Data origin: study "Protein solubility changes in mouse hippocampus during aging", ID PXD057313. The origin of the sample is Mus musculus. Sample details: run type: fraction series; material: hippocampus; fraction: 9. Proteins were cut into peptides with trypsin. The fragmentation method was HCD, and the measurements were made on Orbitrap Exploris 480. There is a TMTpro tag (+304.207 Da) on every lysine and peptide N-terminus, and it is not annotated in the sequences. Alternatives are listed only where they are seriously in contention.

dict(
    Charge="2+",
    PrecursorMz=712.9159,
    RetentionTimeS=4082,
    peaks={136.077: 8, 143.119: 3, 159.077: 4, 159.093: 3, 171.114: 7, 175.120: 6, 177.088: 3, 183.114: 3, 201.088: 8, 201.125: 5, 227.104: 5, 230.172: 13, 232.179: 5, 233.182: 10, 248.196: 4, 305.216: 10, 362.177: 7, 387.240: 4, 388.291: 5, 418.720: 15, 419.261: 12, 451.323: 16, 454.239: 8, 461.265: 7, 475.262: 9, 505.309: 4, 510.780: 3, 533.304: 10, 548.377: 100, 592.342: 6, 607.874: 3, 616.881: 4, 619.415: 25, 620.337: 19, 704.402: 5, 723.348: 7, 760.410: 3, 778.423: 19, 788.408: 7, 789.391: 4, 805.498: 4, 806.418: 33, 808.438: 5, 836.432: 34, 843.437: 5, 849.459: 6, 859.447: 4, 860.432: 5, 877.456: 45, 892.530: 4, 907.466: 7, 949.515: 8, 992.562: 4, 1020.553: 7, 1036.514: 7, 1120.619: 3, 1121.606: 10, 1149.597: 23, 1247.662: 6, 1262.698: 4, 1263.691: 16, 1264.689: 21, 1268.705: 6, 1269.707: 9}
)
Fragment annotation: 451.323 [y1 +K], 548.377 [y2 +P], 619.415 [y3 +A], 805.498 [y4 +W], 892.530 [y5 +S], 419.261 [b1 +N], 533.304 [b2 +N], 620.337 [b3 +S], 806.418 [b4 +W], 877.456 [b5 +A], 788.408 [b4-H2O], 789.391 [b4-NH3], 859.447 [b5-H2O], 860.432 [b5-NH3], 505.309 [a2], 592.342 [a3], 778.423 [a4], 849.459 [a5], 704.402 [precursor-NH3++], 159.093 [W immonium], 305.216 [whole tag]
Candidate sequences:
1. NNSWAPK (prob. 99%)
PTMs: only the fixed ones
Elemental formula: C52[13C]14H103N13[15N]4O17
Monoisotopic mass: 1423.8069 Da
Explained intensity: 51%
Bonds covered: 6 of 6
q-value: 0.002
Source protein: Protein unc-13 homolog A (Unc13a, Q4KUS2)
Position in protein: 1600-1606
Measured neutral mass: 1423.817 Da
Stretches of unproven order: none